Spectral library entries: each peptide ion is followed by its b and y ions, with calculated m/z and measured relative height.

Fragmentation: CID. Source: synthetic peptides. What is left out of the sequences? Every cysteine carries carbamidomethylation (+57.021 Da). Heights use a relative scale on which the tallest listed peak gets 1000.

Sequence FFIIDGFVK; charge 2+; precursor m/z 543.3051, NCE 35
(295.144 460) b2
(396.237 30) y7 2+
(408.228 160) b3
(450.271 60) y4
(521.312 50) b4
(565.298 160) y5
(636.339 30) b5
(678.382 500) y6
(791.466 1000) y7
(938.535 30) y8
(939.497 40) b8

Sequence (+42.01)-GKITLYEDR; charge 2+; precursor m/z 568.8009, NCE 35
(175.119 40) y1
(228.134 100) b2
(290.146 120) y2
(341.218 240) b3
(419.188 80) y3
(424.232 60) b7 2+
(442.266 70) b4
(455.237 10) y7 2+
(519.285 70) y8 2+
(555.350 90) b5
(582.252 320) y4
(695.336 240) y5
(718.413 20) b6
(796.384 1000) y6
(847.456 40) b7
(909.468 340) y7
(962.483 50) b8

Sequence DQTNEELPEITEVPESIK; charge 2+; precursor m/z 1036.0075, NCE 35
(347.229 10) y3
(573.324 380) y5
(588.226 30) b5
(672.393 80) y6
(717.269 30) b6
(801.435 40) y7
(830.353 180) b7
(902.483 190) y8
(914.465 20) y16 2+
(978.494 10) y17 2+
(1015.567 50) y9
(1056.448 10) b9
(1144.610 20) y10
(1169.532 110) b10
(1241.662 1000) y11
(1270.580 20) b11
(1354.746 160) y12
(1399.622 40) b12
(1483.789 60) y13
(1498.691 270) b13
(1612.832 20) y14

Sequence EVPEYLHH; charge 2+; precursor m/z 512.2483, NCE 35
(229.118 40) b2
(398.193 1000) y6 2+
(406.220 10) y3
(447.727 10) y7 2+
(569.283 30) y4
(795.378 210) y6

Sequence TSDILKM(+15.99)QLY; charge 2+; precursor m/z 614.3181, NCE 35
(182.081 20) y1
(295.165 60) y2
(304.114 80) b3
(417.198 110) b4
(423.224 20) y3
(467.239 190) b8 2+
(520.278 30) y8 2+
(523.781 1000) b9 2+
(530.282 240) b5
(570.259 50) y4
(658.377 30) b6
(698.354 250) y5
(805.412 50) b7
(811.438 220) y6
(924.522 40) y7
(933.471 200) b8
(1039.549 40) y8
(1046.555 140) b9

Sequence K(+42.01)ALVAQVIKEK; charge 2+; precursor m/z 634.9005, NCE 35
(242.150 250) b2
(276.155 60) y2
(308.705 20) y5 2+
(327.203 30) b6 2+
(355.234 730) b3
(404.250 160) y3
(454.302 160) b4
(497.326 20) b9 2+
(514.329 180) y9 2+
(517.334 170) y4
(525.340 60) b5
(549.848 50) y10 2+
(561.848 40) b10 2+
(616.403 130) y5
(653.398 50) b6
(744.461 200) y6
(752.466 140) b7
(815.499 1000) y7
(865.551 150) b8
(914.567 650) y8
(993.646 30) b9
(1027.651 620) y9
(1098.688 70) y10
(1122.688 130) b10

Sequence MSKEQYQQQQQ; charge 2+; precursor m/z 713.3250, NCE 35
(275.135 140) y2
(347.175 120) b3
(403.194 230) y3
(476.217 380) b4
(512.232 40) b8 2+
(531.252 580) y4
(576.261 30) b9 2+
(604.276 870) b5
(640.290 700) b10 2+
(647.805 140) y10 2+
(659.311 630) y5
(767.339 920) b6
(822.374 640) y6
(895.398 1000) b7
(950.433 210) y7
(1023.456 560) b8
(1079.475 220) y8
(1151.515 510) b9
(1279.574 510) b10
(1294.602 20) y10